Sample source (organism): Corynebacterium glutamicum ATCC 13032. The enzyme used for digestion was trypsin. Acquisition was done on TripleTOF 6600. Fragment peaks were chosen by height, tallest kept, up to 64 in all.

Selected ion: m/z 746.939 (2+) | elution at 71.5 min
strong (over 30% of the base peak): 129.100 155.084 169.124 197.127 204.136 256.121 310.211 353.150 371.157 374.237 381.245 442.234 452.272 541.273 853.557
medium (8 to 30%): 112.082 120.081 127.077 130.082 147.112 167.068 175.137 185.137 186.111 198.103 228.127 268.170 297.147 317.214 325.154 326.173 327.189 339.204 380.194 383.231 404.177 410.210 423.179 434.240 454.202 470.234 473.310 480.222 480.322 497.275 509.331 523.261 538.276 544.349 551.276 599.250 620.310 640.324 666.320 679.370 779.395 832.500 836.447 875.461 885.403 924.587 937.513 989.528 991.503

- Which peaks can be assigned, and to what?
  * 147.112 = y1 +K
* 204.136 = y2 +G
* 317.214 = y3 +L
* 374.237 = y4 +G
* 473.310 = y5 +V
* 544.349 = y6 +A
* 853.557 = y9 +PVI
* 924.587 = y10 +A
* 197.127 = b2 +VP
* 640.324 = b7
* 836.447 = b9 +PV
* 129.100 = y1-H2O
* 551.276 = b6-H2O
* 310.211 = int PVI
* 371.157 = int PGTD
* 381.245 = int APVI

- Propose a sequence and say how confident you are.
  {"VPGTDVAPVIAVGLGK": "confident"}

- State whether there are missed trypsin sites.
  No missed cleavages.

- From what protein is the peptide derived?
  Probable cytosol aminopeptidase (pepA, Q8NNJ4), residues 79 to 94.

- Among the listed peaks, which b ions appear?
  b2, b7 and b9.